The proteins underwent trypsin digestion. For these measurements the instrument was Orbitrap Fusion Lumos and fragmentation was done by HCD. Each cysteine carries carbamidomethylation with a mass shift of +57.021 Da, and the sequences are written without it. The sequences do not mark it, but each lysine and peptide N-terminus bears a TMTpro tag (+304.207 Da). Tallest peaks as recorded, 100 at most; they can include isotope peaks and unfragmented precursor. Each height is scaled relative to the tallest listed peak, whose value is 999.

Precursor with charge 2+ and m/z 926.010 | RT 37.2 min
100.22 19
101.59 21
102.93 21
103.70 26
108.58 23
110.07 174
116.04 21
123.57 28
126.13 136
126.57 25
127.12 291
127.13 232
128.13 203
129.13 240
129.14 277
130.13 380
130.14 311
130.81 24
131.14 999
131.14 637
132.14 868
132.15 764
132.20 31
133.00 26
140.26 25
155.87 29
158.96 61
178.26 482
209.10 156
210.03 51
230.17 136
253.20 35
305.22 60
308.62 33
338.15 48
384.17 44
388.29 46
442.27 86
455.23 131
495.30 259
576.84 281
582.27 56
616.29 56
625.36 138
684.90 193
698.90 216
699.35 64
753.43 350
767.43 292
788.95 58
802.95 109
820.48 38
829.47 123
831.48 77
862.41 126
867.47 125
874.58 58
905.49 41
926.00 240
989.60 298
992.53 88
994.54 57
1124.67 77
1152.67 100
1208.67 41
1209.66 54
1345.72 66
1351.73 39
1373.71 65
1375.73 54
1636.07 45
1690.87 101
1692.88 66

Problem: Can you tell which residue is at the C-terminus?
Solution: V, that is, valine.

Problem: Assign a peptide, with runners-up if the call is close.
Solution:
1) HKDYPFHAEV | almost certain, 99%

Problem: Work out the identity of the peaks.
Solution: [(131.14, "tag reporter"), (132.14, "tag reporter"), (132.15, "tag reporter"), (131.14, "tag reporter"), (130.13, "tag reporter"), (130.14, "tag reporter"), (989.60, "b3"), (767.43, "b7(2+)"), (127.12, "tag reporter"), (129.14, "tag reporter"), (926.00, "prec(2+)"), (129.13, "tag reporter"), (127.13, "tag reporter"), (698.90, "b6(2+)"), (128.13, "tag reporter"), (110.07, "imm H"), (625.36, "b5(2+)"), (126.13, "tag reporter"), (455.23, "y4"), (862.41, "y7"), (867.47, "b9(2+)"), (802.95, "b8(2+)"), (1152.67, "b4"), (442.27, "b1"), (1124.67, "a4"), (699.35, "y6"), (305.22, "whole tag"), (874.58, "b2"), (582.27, "internal-PFHAE"), (338.15, "internal-HAE")]

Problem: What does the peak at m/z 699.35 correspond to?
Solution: The peak at m/z 699.35 is assigned to y6, which represents the last 6 residues (PFHAEV), charge 1+.